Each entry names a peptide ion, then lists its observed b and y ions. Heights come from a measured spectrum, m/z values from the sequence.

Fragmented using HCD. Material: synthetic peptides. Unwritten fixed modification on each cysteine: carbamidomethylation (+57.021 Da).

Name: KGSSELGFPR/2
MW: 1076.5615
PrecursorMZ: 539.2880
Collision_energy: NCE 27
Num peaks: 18
175.119 48 y1
186.124 106 b2
272.172 130 y2
273.156 40 b3
360.188 19 b4
419.240 41 y3
475.241 8 y9++
476.262 265 y4
489.230 74 b5
589.346 243 y5
602.314 89 b6
659.336 19 b7
718.388 94 y6
805.420 123 y7
806.404 160 b8
892.452 245 y8
903.457 18 b9
949.474 999 y9

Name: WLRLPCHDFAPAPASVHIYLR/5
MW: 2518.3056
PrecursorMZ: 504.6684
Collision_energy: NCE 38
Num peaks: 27
175.119 211 y1
288.203 59 y2
300.171 20 b2
351.208 244 y5++
352.538 135 y9+++
400.742 49 y6++
444.259 113 y7++
451.266 253 y3
456.272 75 b3
479.777 190 y8++
482.253 65 b7++
528.303 407 y9++
539.766 999 b8++
563.822 36 y10++
564.350 386 y4
569.356 55 b4
613.300 378 b9++
648.819 444 b10++
666.409 20 b5
701.409 399 y5
800.478 84 y6
826.439 118 b6
887.510 194 y7
958.547 131 y8
963.498 23 b7
1055.600 46 y9
1078.525 19 b8

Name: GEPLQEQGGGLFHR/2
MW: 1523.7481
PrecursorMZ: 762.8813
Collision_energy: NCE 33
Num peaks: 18
175.119 779 y1
187.071 174 b2
284.124 348 b3
312.178 223 y2
397.208 56 b4
459.246 216 y3
525.267 82 b5
564.781 185 y10++
621.323 104 y11++
654.309 95 b6
669.849 999 y12++
686.373 196 y6
743.395 670 y7
871.453 524 y8
1000.496 719 y9
1128.554 565 y10
1241.639 167 y11
1338.691 92 y12

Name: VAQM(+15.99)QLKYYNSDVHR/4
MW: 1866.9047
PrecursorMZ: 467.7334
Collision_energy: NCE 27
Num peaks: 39
156.593 54 y2++
171.113 398 b2
175.119 172 y1
206.127 274 y3++
263.640 38 y4++
299.171 38 b3
307.156 131 y5++
312.178 266 y2
351.830 4 y8+++
364.178 83 y6++
394.528 25 y9+++
411.246 283 y3
432.223 17 y10+++
445.709 93 y7++
446.207 52 b4
474.909 22 y11+++
489.758 35 b8++
523.921 194 y12+++
526.273 212 y4
527.241 120 y8++
566.607 578 y13+++
574.265 22 b5
590.286 999 y14+++
591.289 255 y9++
613.305 290 y5
628.311 38 b10++
647.831 121 y10++
671.827 12 b11++
687.349 30 b6
711.860 132 y11++
727.348 221 y6
729.340 31 b12++
785.378 387 y12++
815.444 12 b7
890.411 72 y7
978.508 20 b8
1053.475 41 y8
1141.571 7 b9
1181.570 7 y9